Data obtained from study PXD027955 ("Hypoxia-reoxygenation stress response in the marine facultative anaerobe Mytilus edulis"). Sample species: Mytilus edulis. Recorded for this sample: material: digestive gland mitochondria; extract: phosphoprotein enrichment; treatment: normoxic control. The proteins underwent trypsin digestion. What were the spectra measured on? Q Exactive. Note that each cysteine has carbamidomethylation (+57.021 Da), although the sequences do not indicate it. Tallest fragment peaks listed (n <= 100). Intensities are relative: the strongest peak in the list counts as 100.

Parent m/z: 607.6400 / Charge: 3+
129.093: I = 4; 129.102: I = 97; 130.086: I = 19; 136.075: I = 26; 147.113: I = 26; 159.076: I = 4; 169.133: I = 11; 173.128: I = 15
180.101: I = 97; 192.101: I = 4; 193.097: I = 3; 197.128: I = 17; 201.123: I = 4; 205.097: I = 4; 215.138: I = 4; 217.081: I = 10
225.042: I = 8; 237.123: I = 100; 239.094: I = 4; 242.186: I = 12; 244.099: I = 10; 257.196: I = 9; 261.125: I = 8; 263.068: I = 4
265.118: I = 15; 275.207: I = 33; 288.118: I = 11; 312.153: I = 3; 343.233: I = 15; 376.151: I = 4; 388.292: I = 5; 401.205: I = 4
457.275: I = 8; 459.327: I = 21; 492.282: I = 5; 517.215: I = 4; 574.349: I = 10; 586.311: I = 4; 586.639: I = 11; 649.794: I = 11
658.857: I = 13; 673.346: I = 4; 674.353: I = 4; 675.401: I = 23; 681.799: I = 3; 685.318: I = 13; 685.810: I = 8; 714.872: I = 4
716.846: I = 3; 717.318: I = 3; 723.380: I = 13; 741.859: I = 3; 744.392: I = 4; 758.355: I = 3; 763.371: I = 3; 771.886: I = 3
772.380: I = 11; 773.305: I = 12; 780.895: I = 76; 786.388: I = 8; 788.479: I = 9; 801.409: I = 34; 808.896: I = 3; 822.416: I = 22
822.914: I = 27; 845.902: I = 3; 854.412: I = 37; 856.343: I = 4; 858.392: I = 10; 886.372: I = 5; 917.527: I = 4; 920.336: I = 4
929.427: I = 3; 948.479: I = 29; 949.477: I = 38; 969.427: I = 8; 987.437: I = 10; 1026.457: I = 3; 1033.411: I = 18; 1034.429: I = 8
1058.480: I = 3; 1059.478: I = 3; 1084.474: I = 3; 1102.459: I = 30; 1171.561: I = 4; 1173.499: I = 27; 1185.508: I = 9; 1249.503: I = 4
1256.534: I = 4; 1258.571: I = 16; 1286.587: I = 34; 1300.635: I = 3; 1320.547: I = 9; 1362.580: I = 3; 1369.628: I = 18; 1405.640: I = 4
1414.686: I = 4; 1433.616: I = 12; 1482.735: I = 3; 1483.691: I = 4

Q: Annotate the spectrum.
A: 129.102 -> y1-H2O; 130.086 -> y1-NH3; 147.113 -> y1; 197.128 -> b2-CH4SO; 257.196 -> y2-H2O; 261.125 -> b2; 275.207 -> y2; 288.118 -> int. TDA; 312.153 -> b3-CH4SO; 376.151 -> b3; 388.292 -> y3; 401.205 -> int. ITDA; 459.327 -> y4; 517.215 -> b8²⁺; 574.349 -> y5; 658.857 -> y11²⁺; 675.401 -> y6; 681.799 -> b11²⁺; 714.872 -> y12-NH3²⁺; 717.318 -> b12²⁺; 723.380 -> y12²⁺; 771.886 -> y13-H2O²⁺; 772.380 -> y13-NH3²⁺; 780.895 -> y13²⁺; 788.479 -> y7; 822.416 -> y14-CH4SO²⁺; 822.914 -> y14-CH4SO²⁺ isotope; 845.902 -> y14-NH3²⁺; 854.412 -> y14²⁺; 886.372 -> b7-H2O; 917.527 -> y8; 969.427 -> b8-CH4SO; 1033.411 -> b8; 1362.580 -> b11; 1433.616 -> b12

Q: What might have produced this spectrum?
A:
1. LM[+15.9949]DENREEITDALKK (99%)

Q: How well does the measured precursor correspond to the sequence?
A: Referenced to the computed m/z of 607.6401, the error is -0.2 ppm.

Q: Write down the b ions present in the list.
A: b2, b3, b8, b11 and b12.

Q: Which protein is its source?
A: Aldehyde dehydrogenase (MEDL_233, A0A8S3PSQ1), residues 36 to 50; it is shared, with other genes numbering 1.